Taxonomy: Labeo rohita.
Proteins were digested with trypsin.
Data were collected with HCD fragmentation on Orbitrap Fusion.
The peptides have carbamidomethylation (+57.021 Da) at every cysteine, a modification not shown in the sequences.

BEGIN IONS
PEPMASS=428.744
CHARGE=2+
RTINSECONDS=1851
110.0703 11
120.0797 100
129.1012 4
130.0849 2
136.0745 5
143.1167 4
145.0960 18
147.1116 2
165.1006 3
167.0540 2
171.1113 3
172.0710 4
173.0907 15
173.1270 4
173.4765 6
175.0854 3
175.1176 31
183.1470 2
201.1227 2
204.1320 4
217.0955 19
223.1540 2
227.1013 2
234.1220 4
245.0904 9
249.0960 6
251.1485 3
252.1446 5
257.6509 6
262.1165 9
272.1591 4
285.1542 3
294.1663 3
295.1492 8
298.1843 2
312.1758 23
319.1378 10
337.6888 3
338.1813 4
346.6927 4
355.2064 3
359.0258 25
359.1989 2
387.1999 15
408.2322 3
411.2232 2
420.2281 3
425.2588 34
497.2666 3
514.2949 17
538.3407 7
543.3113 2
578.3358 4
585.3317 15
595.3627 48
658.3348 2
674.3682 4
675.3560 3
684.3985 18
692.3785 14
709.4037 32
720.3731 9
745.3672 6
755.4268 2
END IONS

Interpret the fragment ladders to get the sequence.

The precursor, m/z 428.744 with charge state 2+, has neutral mass 855.473 Da.

y series | from C-terminus | start H2O + H+ (19.018):
y1 175.1176: +156.0998 = R
y2 312.1758: +137.0582 = H
y3 425.2588: +113.0830 = L/I
y4 538.3407: +113.0819 = L/I
y5 595.3627: +57.0220 = G
y6 709.4037: +114.0410 = N
Intact peptide (MH+) less the final y ion: 147.08 = F

Beginning at a proton (1.007), read the b ions from the N-terminus:
b2 262.1165: +261.1092 = maybe F + N; order not shown
b3 319.1378: +57.0213 = G

We match the spectrum to FNGLIHR, calculated mass 855.472 Da. These steps cannot tell L from I.

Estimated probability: 99%
What each peak is:
175.1176  y1 +R
312.1758  y2 +H
425.2588  y3 +I
538.3407  y4 +L
595.3627  y5 +G
298.1843  y5(2+)
709.4037  y6 +N
355.2064  y6(2+)
262.1165  b2 +FN
319.1378  b3 +G
294.1663  y2-H2O
295.1492  y2-NH3
408.2322  y3-NH3
578.3358  y5-NH3
692.3785  y6-NH3
346.6927  y6-NH3(2+)
245.0904  b2-NH3
234.1220  a2
420.2281  precursor-NH3(2+)
143.1167  internal GL-CO
171.1113  internal GL
172.0710  internal NG
223.1540  internal IH-CO
251.1485  internal IH
285.1542  internal NGL
110.0703  Imm-H
120.0797  Imm-F
Apparently also in the isolation window: TAVAPIER (2+, m/z 428.75): b2 173.0907, b3 272.1591, y4 514.2949, y5 585.3317, y6 684.3985